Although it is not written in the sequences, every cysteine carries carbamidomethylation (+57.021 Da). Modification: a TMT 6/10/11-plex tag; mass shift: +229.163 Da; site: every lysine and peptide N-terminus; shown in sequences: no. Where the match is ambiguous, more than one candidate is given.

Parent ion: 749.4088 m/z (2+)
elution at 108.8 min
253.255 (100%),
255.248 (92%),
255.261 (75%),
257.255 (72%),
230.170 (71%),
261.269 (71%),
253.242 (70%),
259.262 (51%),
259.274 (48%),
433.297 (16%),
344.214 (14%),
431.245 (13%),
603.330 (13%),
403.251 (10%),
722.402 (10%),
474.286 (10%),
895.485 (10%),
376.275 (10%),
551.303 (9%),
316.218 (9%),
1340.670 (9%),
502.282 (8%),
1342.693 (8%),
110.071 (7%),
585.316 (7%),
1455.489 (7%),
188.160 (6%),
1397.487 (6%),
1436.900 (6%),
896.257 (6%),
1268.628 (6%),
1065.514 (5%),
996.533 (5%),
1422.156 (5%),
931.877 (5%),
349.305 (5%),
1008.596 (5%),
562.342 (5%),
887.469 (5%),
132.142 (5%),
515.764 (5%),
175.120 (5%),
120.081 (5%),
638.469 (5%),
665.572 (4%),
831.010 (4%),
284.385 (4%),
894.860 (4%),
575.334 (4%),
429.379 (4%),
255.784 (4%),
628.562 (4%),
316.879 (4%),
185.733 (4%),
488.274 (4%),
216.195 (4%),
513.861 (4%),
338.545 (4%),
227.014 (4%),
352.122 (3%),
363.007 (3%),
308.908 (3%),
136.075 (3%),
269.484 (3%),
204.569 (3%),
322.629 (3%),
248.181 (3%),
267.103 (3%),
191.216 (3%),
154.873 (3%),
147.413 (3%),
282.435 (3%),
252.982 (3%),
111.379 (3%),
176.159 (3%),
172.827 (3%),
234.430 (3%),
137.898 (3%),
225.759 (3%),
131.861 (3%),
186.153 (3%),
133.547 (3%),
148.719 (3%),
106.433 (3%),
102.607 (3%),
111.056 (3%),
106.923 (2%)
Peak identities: 376.275 [y1], 433.297 [y2], 562.342 [y3], 895.485 [y5], 996.533 [y6], 344.214 [b1], 431.245 [b2], 502.282 [b3], 603.330 [b4], 1065.514 [b7], 585.316 [b4-H2O], 316.218 [a1], 403.251 [a2], 474.286 [a3], 575.334 [a4], 120.081 [imm(F)], 230.170 [tag ion]
Rank 1: NSATFWEGK
Confidence in the match: probable, 90%
PTMs: only the fixed ones
Chemical formula: C63[13C]8H106N14[15N]2O19
Calculated monoisotopic mass: 1496.8029 Da
Explained intensity: 20%
Bonds covered: 7 of 8
Taxon: Mytilus galloprovincialis
Observed mass: 1496.803 Da

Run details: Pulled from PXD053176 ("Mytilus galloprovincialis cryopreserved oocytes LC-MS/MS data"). Sampled organism(s): Mytilus galloprovincialis. Sample conditions: material: oocytes; multiplexed conditions: seawater control, DMSO 1.5 M, ethylene glycol 1.5 M, each cryoprotectant with flash freezing or monitored slow freezing; fraction: 6. The protease here was trypsin. Data were collected on LTQ Orbitrap Elite.